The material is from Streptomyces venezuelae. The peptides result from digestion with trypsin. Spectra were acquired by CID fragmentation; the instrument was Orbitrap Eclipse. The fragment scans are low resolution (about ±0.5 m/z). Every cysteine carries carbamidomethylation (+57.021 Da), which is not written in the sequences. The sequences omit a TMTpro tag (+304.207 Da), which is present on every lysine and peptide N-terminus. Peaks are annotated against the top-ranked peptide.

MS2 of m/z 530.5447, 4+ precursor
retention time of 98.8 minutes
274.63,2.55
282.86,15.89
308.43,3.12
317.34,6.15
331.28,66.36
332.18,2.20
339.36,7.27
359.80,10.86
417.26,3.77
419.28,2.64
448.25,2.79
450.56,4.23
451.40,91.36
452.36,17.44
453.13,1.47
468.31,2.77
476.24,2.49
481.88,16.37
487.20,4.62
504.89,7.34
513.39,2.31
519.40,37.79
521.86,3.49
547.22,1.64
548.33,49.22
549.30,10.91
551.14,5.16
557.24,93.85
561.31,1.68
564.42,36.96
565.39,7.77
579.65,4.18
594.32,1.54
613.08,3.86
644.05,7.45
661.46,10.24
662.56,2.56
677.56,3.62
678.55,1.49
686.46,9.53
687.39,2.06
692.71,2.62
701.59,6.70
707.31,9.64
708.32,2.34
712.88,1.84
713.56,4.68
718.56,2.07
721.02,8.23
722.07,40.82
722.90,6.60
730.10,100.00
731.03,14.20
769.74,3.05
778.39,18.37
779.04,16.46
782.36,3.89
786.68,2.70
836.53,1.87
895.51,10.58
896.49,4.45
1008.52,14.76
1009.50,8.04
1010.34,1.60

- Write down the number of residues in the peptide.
  Number of residues: 13.

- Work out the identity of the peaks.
  y2++ at 282.86 | b3++ at 331.28 | b4++ at 359.80 | b1 at 419.28 | y1 at 451.40 | y1 isotope at 452.36 | b6++ at 481.88 | y6++ at 521.86 | b2 at 548.33 | b2 isotope at 549.30 | y2 at 564.42 | y2 isotope at 565.39 | y7++ at 579.65 | y8++ at 644.05 | b3 at 661.46 | b3 isotope at 662.56 | y3 at 677.56 | y3 isotope at 678.55 | b9++ at 686.46 | b4 at 718.56 | y10-H2O++ at 721.02 | b10++ at 722.07 | y10++ at 730.10 | b11++ at 778.39 | y11++ at 786.68 | y5 at 895.51 | y5 isotope at 896.49

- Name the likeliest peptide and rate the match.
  {"NEIGDEDFFAILK": "very high, 99%"}

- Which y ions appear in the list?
  y1, y2, y3, y5, y6, y7, y8, y10 and y11.

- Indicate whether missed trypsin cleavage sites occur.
  Count: 0.